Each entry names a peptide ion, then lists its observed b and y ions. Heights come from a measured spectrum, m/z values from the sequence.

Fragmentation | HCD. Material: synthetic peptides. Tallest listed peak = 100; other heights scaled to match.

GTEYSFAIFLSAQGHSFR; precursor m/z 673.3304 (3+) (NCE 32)
159.076; 19 b2 | 175.119; 18 y1 | 288.119; 8 b3 |
409.219; 14 y3 | 445.217; 8 y8++ | 501.759; 23 y9++ |
546.278; 5 y4 | 575.294; 29 y10++ | 603.300; 29 y5 |
631.836; 17 y11++ | 667.354; 25 y12++ | 731.358; 26 y6 |
740.888; 6 y13++ | 784.404; 21 y14++ | 802.395; 42 y7 |
865.936; 14 y15++ | 889.427; 100 y8 | 1002.512; 77 y9 |
1149.580; 77 y10 | 1262.664; 16 y11 | 1333.701; 6 y12

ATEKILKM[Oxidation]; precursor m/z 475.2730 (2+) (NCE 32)
166.053; 100 y1 | 173.092; 21 b2 | 294.148; 32 y2 |
302.135; 2 b3 | 324.709; 6 y5++ | 389.231; 5 y6++ |
407.232; 28 y3 | 430.230; 10 b4 | 439.754; 30 y7++ |
520.316; 23 y4 | 543.314; 32 b5 | 648.411; 25 y5 |
656.398; 17 b6 | 777.454; 19 y6 | 784.493; 3 b7 |
878.502; 5 y7

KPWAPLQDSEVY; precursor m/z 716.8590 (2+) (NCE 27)
182.081; 43 y1 | 226.155; 10 b2 | 281.150; 40 y2 |
410.192; 1 y3 | 411.237; 6 b7++ | 412.234; 9 b3 |
468.751; 13 b8++ | 483.271; 39 b4 | 512.267; 19 b9++ |
576.788; 42 b10++ | 580.324; 2 b5 | 626.322; 25 b11++ |
693.408; 16 b6 | 821.467; 19 b7 | 936.494; 16 b8 |
950.447; 6 y8 | 1021.484; 1 y9 | 1023.526; 13 b9 |
1152.568; 100 b10 | 1251.637; 21 b11

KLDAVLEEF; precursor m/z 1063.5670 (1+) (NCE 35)
166.086; 11 y1 | 242.186; 19 b2 | 295.129; 6 y2 |
357.213; 56 b3 | 424.171; 3 y3 | 428.250; 48 b4 |
527.319; 100 b5 | 640.403; 45 b6 | 769.445; 29 b7 |
898.488; 19 b8

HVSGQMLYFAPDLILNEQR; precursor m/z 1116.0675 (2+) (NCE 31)
175.119; 14 y1 | 237.135; 100 b2 | 303.178; 19 y2 |
324.167; 13 b3 | 381.188; 6 b4 | 432.220; 4 y3 |
509.247; 29 b5 | 546.263; 13 y4 | 640.287; 37 b6 |
659.347; 15 y5 | 753.371; 40 b7 | 772.431; 9 y6 |
885.515; 49 y7 | 916.435; 35 b8 | 1000.542; 6 y8 |
1063.503; 23 b9 | 1097.595; 86 y9 | 1134.540; 34 b10 |
1168.632; 53 y10 | 1315.700; 56 y11 | 1346.620; 7 b12 |
1478.764; 53 y12 | 1591.848; 27 y13 | 1722.888; 19 y14 |
1907.968; 8 y16 | 1995.000; 47 y17

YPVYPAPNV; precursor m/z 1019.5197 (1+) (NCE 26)
232.129; 1 y2 | 261.123; 6 b2 | 329.182; 71 y3 |
360.192; 23 b3 | 400.219; 4 y4 | 497.272; 100 y5 |
523.255; 25 b4 | 620.308; 7 b5 | 660.335; 42 y6 |
691.345; 59 b6 | 759.404; 2 y7 | 788.398; 2 b7 |
856.456; 7 y8 | 902.441; 6 b8

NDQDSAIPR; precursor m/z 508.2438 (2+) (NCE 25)
175.119; 4 y1 | 230.077; 30 b2 | 272.172; 100 y2 |
358.136; 18 b3 | 385.256; 21 y3 | 393.709; 15 y7++ |
451.222; 7 y8++ | 456.293; 20 y4 | 473.163; 9 b4 |
543.325; 44 y5 | 560.195; 3 b5 | 631.232; 9 b6 |
658.352; 78 y6 | 744.316; 9 b7 | 786.410; 50 y7 |
901.437; 6 y8

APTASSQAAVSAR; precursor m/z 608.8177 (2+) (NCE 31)
169.097; 41 b2 | 175.119; 13 y1 | 246.156; 6 y2 |
270.145; 48 b3 | 333.188; 30 y3 | 341.182; 27 b4 |
428.214; 13 b5 | 432.257; 18 y4 | 474.249; 2 y10++ |
503.294; 28 y5 | 515.246; 4 b6 | 524.773; 5 y11++ |
573.299; 97 y12++ | 574.331; 52 y6 | 643.305; 5 b7 |
702.389; 34 y7 | 714.342; 5 b8 | 785.379; 4 b9 |
789.421; 67 y8 | 876.453; 100 y9 | 884.447; 3 b10 |
947.490; 61 y10 | 1048.538; 69 y11 | 1145.591; 3 y12

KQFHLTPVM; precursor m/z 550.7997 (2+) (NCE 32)
150.058; 43 y1 | 249.127; 17 y2 | 257.161; 3 b2 |
271.148; 4 b4++ | 327.690; 6 b5++ | 346.180; 80 y3 |
378.214; 35 b6++ | 404.229; 10 b3 | 426.740; 60 b7++ |
447.227; 17 y4 | 476.274; 21 b8++ | 541.288; 33 b4 |
654.372; 33 b5 | 697.370; 4 y6 | 755.420; 100 b6 |
844.439; 4 y7 | 852.473; 3 b7 | 951.541; 21 b8

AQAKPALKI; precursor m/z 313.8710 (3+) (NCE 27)
132.102; 23 y1 | 200.103; 27 b2 | 260.197; 60 y2 |
271.140; 4 b3 | 271.189; 27 y5++ | 335.237; 6 y6++ |
370.755; 4 y7++ | 373.281; 21 y3 | 434.784; 2 y8++ |
444.318; 16 y4 | 496.288; 3 b5 | 541.371; 100 y5 |
567.325; 1 b6 | 669.466; 4 y6

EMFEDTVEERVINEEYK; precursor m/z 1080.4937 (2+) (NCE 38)
147.113; 70 y1 | 261.090; 96 b2 | 310.176; 100 y2 |
408.159; 18 b3 | 439.219; 13 y3 | 537.201; 3 b4 |
568.261; 9 y4 | 652.228; 2 b5 | 682.304; 21 y5 |
683.303; 8 b11++ | 753.276; 3 b6 | 754.883; 8 y12++ |
795.388; 9 y6 | 812.397; 3 y13++ | 894.457; 3 y7 |
950.452; 2 y15++ | 1050.558; 10 y8 | 1179.600; 20 y9 |
1266.531; 10 b10 | 1308.643; 22 y10 | 1365.599; 6 b11 |
1407.711; 15 y11 | 1508.759; 13 y12 | 1623.786; 8 y13 |
1752.829; 2 y14

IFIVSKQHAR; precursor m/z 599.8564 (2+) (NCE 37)
175.119; 20 y1 | 246.156; 6 y2 | 261.160; 100 b2 |
320.188; 4 y5++ | 363.704; 17 y6++ | 374.244; 13 b3 |
383.215; 12 y3 | 413.238; 21 y7++ | 469.780; 13 y8++ |
511.274; 24 y4 | 543.314; 10 y9++ | 639.369; 20 y5 |
726.401; 95 y6 | 825.469; 94 y7 | 938.553; 63 y8 |
1085.621; 12 y9

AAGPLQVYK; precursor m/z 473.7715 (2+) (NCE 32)
143.081; 64 b2 | 147.113; 28 y1 | 200.103; 14 b3 |
310.176; 30 y2 | 325.697; 2 y5++ | 374.224; 100 y6++ |
402.734; 34 y7++ | 409.245; 23 y3 | 410.240; 3 b5 |
537.303; 33 y4 | 538.298; 8 b6 | 650.387; 50 y5 |
747.440; 33 y6 | 804.461; 96 y7 | 875.499; 15 y8